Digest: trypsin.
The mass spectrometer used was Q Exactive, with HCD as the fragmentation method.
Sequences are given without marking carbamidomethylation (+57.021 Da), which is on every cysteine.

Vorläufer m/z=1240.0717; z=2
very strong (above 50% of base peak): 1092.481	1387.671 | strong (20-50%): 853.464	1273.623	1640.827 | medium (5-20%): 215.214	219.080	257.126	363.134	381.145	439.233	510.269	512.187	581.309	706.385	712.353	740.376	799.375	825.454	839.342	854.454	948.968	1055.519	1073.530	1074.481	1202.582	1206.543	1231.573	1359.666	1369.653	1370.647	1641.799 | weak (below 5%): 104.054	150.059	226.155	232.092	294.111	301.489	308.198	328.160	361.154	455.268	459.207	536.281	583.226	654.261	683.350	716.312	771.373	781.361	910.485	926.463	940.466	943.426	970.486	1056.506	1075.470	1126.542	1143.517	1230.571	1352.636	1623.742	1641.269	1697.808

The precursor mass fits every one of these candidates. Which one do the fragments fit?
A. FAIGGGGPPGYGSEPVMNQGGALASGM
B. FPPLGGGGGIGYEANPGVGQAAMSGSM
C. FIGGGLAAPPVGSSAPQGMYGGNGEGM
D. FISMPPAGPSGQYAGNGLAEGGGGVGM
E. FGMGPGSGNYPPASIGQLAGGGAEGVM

Option B: FPPLGGGGGIGYEANPGVGQAAMSGSM. b and y ions with a match: 2 for A, 20 for B, 1 for C, 2 for D and 1 for E.

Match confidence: firm
Ions assigned: 150.059 -> y1; 294.111 -> y3; 381.145 -> y4; 512.187 -> y5; 583.226 -> y6; 654.261 -> y7; 839.342 -> y9; 1092.481 -> y12; 1206.543 -> y13; 455.268 -> b4; 683.350 -> b8; 740.376 -> b9; 853.464 -> b10; 910.485 -> b11; 1073.530 -> b12; 1202.582 -> b13; 1273.623 -> b14; 1387.671 -> b15; 1640.827 -> b18; 1697.808 -> b19; 219.080 -> y2-H2O; 363.134 -> y4-H2O; 1074.481 -> y12-H2O; 1075.470 -> y12-NH3; 1055.519 -> b12-H2O; 1369.653 -> b15-H2O; 1370.647 -> b15-NH3; 1231.573 -> precursor-NH3 2+; 232.092 -> SGS internal; 257.126 -> GQA internal; 308.198 -> PPL internal; 328.160 -> GQAA internal; 361.154 -> AAMS internal; 439.233 -> PGVGQ internal; 510.269 -> PGVGQA internal; 104.054 -> imm M